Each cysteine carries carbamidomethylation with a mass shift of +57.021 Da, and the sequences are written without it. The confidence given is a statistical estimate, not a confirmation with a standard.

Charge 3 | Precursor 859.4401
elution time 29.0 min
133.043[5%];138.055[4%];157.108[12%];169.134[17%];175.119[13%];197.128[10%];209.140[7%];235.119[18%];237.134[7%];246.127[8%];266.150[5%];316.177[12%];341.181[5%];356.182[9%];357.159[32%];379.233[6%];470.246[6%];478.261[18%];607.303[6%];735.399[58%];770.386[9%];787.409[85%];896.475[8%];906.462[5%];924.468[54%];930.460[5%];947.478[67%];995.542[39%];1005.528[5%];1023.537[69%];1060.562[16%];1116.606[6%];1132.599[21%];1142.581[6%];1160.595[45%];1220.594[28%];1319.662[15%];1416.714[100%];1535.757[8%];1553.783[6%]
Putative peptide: RPIAFSDHVHPVCLPDKETTTR - 99%
Elemental formula: C112H178N34O34S
Error: +0.7 ppm
Explained intensity: 93%
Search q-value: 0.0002
Species: Equus caballus
Order not shown by the fragments: R1-D7, P15-D16
Peak labels: 133.043 = imm C(cam); 157.108 = y1-H2O; 169.134 = PV-CO internal; 175.119 = y1; 197.128 = PV internal; 235.119 = HP internal; 237.134 = b2-NH3; 341.181 = PDK internal; 357.159 = PVC internal; 470.246 = PVCL internal; 478.261 = y4; 607.303 = y5; 735.399 = y6; 770.386 = b7-NH3; 787.409 = b7; 896.475 = a8; 906.462 = b8-H2O; 924.468 = b8; 930.460 = y8-NH3; 947.478 = y8; 995.542 = a9; 1005.528 = b9-H2O; 1023.537 = b9; 1060.562 = y9; 1132.599 = a10; 1142.581 = b10-H2O; 1160.595 = b10; 1220.594 = y10; 1319.662 = y11; 1416.714 = y12; 1535.757 = y13-H2O; 1553.783 = y13

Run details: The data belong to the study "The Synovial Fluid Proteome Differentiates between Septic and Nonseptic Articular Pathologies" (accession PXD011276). Sample organism: Equus caballus. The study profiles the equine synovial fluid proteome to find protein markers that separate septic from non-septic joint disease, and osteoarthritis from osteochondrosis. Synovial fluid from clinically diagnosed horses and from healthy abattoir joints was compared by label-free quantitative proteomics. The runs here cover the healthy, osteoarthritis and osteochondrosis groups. Synovial fluid treated with hyaluronidase, low-abundance proteins enriched with ProteoMiner beads, on-bead trypsin digestion with RapiGest; nano-LC C18 2 h gradient, Q Exactive HF positive DDA top12 HCD; Progenesis QI label-free quantification. Sample details: material: synovial fluid; health: osteochondrosis; extract: ProteoMiner low-abundance protein enrichment, on-bead tryptic digest. Digest: trypsin.